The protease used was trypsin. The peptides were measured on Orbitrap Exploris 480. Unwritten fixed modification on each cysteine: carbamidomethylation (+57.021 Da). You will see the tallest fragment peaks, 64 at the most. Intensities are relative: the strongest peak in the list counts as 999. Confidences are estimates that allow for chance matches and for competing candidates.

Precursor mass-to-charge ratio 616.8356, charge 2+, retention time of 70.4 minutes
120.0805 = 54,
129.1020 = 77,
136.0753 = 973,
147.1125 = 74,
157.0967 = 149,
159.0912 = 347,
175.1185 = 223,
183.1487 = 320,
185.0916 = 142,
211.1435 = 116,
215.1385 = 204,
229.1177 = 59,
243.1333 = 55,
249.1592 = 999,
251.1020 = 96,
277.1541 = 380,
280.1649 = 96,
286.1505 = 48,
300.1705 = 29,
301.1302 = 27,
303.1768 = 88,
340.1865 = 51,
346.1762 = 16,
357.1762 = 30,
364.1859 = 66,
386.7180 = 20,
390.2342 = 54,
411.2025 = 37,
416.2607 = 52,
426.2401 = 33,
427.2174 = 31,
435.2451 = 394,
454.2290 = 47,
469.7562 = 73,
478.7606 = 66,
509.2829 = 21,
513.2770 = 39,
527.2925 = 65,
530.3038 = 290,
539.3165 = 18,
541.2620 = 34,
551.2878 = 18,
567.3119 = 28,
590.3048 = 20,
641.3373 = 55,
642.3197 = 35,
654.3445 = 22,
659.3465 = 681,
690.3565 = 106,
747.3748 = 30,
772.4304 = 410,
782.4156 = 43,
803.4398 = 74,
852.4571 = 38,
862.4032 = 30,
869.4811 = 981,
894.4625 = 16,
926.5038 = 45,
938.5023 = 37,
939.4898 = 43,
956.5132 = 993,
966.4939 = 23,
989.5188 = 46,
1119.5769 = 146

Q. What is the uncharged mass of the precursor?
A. Evaluating 2 × (m/z − 1.00728) gives 1231.657 Da.

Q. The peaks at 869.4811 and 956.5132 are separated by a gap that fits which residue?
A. For a gap of 87.0321, the match is serine (S), with residue mass 87.0320.

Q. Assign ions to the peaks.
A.
ion	m/z
y1 +R	175.12
y2 +Q	303.18
y3 +I	416.26
y4 +N	530.30
y5 +E	659.35
y6 +I	772.43
y6(2+)	386.72
y7 +P	869.48
y7(2+)	435.25
y8 +S	956.51
y8(2+)	478.76
y9 +Y	1119.58
b2 +LY	277.15
b3 +S	364.19
y2-NH3	286.15
y4-NH3	513.28
y5-H2O	641.34
y5-NH3	642.32
y7-NH3	852.46
y7-H2O(2+)	426.24
y8-H2O	938.50
y8-NH3	939.49
y8-H2O(2+)	469.76
y9-H2O(2+)	551.29
b3-H2O	346.18
a2	249.16
int(SP-CO)	157.10
int(PI-CO)	183.15
int(SP)	185.09
int(PI)	211.14
int(IE-CO)	215.14
int(IE)	243.13
int(YS)	251.10
int(PIE)	340.19
int(IEN)	357.18
int(SPIE)	427.22
int(PIEN)	454.23
int(PIENI)	567.31
immonium Y	136.08

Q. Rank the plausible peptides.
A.
- LYSPIENIQR | 0.99

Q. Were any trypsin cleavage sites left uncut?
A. The peptide contains none.

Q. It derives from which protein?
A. Catenin beta-1 (CTNNB1, P35222, Homo sapiens), residues 603 to 612 (other genes whose proteins hold it: 1).

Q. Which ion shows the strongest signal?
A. The peak at m/z 249.1592 comes from a2, that is, the first 2 residues (LY), charge 1+, minus CO.

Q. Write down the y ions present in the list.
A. y1, y2, y3, y4, y5, y6, y7, y8 and y9.